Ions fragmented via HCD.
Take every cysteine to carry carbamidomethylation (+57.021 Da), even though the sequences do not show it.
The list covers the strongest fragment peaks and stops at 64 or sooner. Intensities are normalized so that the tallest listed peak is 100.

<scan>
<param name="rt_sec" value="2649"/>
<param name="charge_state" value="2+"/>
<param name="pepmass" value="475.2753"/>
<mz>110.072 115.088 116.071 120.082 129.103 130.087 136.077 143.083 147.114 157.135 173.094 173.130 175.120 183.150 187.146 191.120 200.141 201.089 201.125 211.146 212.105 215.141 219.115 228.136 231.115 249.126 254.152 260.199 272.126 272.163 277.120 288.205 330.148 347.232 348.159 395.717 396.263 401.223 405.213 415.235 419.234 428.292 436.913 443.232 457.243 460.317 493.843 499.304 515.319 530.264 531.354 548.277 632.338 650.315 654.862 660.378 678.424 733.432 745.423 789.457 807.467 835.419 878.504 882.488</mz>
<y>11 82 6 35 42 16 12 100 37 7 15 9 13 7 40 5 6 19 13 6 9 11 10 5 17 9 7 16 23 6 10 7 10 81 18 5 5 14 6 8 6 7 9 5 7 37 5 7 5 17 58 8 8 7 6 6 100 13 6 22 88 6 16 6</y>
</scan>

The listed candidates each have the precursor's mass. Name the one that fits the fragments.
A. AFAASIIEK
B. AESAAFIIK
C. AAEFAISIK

C, namely AAEFAISIK. In terms of matched b and y ions, the counts are 3 for A, 4 for B and 10 for C.

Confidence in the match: 0.99
Peak annotations:
  115.09 a2
  120.08 imm F
  129.10 y1-H2O
  130.09 y1-NH3
  143.08 b2
  147.11 y1
  173.09 internal AE-CO
  173.13 internal IS-CO
  191.12 internal FA-CO
  201.09 internal AE
  201.13 internal IS
  219.12 internal FA
  249.13 internal EF-CO
  254.15 internal AIS-H2O
  260.20 y2
  272.13 b3
  272.16 internal AIS
  277.12 internal EF
  330.15 internal AEF-H2O
  347.23 y3
  348.16 internal AEF
  419.23 internal FAIS
  460.32 y4
  531.35 y5
  678.42 y6
  789.46 y7-H2O
  807.47 y7
  878.50 y8